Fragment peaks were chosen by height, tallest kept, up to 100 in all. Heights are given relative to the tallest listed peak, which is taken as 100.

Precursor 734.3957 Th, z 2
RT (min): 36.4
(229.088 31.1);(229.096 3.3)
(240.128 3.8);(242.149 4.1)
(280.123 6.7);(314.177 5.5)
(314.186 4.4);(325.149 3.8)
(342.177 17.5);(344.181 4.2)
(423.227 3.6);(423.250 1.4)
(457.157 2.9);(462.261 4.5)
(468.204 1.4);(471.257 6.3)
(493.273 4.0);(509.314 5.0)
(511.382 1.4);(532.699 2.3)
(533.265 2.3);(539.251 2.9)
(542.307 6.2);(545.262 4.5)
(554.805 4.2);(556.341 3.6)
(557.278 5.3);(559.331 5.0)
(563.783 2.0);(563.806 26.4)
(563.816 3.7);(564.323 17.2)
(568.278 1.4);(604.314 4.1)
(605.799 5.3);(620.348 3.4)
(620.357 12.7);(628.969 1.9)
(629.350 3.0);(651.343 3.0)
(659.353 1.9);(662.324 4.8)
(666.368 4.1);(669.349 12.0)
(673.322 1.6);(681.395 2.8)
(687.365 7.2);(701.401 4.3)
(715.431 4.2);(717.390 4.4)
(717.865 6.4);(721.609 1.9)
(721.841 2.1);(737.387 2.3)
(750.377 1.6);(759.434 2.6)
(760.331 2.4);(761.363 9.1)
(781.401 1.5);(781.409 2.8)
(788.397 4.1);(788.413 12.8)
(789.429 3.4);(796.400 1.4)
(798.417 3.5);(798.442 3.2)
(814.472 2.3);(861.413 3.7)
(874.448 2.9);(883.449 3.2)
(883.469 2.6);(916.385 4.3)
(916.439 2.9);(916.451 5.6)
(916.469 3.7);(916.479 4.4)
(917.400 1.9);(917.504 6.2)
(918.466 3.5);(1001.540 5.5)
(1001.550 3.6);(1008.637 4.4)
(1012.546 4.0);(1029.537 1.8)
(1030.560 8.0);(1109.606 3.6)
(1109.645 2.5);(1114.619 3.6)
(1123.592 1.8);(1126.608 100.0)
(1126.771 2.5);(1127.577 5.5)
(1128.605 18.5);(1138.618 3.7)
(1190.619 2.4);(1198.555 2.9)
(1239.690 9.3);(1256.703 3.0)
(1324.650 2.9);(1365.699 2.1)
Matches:
1) NNIPLQTIQDSPK [0.99]
PTMs: none; Elemental formula: C63H106N18O22; Mass error: +2.7 ppm; Intensity explained: 37%; Backbone bonds with an ion: 5 of 12; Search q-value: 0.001; Protein: Beta-hexosaminidase bacterial type N-terminal domain-containing protein (NEF87_002046, A0ABY6HQH7); Residues: 165-177; Taxon: Candidatus Lokiarchaeum
Matched peaks: 229.096: b2, 325.149: b3-NH3, 342.177: b3, 471.257: int(QTIQ), 554.805: y10-H2O²⁺, 563.806: y10²⁺, 620.348: y11²⁺, 669.349: y6-H2O, 681.395: int(PLQTIQ), 687.365: y6, 781.409: b7, 788.413: y7, 916.469: y8, 1126.608: y10, 1239.690: y11

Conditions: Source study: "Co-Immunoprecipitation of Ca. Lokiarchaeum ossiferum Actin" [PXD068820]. The sample comes from Candidatus Lokiarchaeum ossiferum. Cleavage enzyme: trypsin. The peptides were measured on timsTOF HT.